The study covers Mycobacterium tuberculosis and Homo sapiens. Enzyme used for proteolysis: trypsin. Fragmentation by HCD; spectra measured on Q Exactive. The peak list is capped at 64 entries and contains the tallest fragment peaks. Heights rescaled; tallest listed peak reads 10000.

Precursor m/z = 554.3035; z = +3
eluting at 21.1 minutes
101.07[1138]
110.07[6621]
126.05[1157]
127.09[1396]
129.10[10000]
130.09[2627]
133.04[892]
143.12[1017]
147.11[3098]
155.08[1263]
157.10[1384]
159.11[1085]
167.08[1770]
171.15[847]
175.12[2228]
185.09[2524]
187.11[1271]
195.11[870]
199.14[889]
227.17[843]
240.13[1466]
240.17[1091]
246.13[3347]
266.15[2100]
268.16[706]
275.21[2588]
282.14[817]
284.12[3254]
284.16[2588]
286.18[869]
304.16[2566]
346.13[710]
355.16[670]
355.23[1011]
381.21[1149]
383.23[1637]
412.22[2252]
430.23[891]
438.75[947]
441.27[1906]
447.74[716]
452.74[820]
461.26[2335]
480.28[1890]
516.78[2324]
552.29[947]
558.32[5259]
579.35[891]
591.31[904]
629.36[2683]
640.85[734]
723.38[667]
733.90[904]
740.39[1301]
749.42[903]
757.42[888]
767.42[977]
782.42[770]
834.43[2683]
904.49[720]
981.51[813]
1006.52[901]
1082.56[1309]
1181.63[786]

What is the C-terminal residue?
K, lysine.

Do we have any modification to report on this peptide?
No, none.

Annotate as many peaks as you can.
y1-H2O (129.10); imm. H (110.07); y5 (558.32); PGE internal (284.12); y1 (147.11); y6 (629.36); y1-NH3 (130.09); y2 (275.21); PSV internal (284.16); PS internal (185.09); b10²⁺ (516.78); PGEK internal (412.22); PSV-H2O internal (266.15); b5 (480.28); PS-H2O internal (167.08); PSVV internal (383.23); PG-CO internal (127.09); PS-CO internal (157.10); y10 (1082.56); y7-NH3 (740.39); SV internal (187.11); PG internal (155.08); b4 (381.21); imm. Q (101.07); SV-CO internal (159.11); b8 (767.42); b11²⁺ (552.29); y11²⁺ (591.31); y14²⁺ (733.90); b8-H2O (749.42); b6 (579.35); VV internal (199.14); y7 (757.42); b2 (195.11); SVV internal (286.18); VV-CO internal (171.15); b9²⁺ (452.74); b3 (282.14); y9 (981.51); y11 (1181.63); y15²⁺ (782.42); y12²⁺ (640.85); b9 (904.49); y8²⁺ (447.74); SVV-H2O internal (268.16); APGE internal (355.16)

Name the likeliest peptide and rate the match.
{"PPSVVVTSHQAPGEKK": "99%"}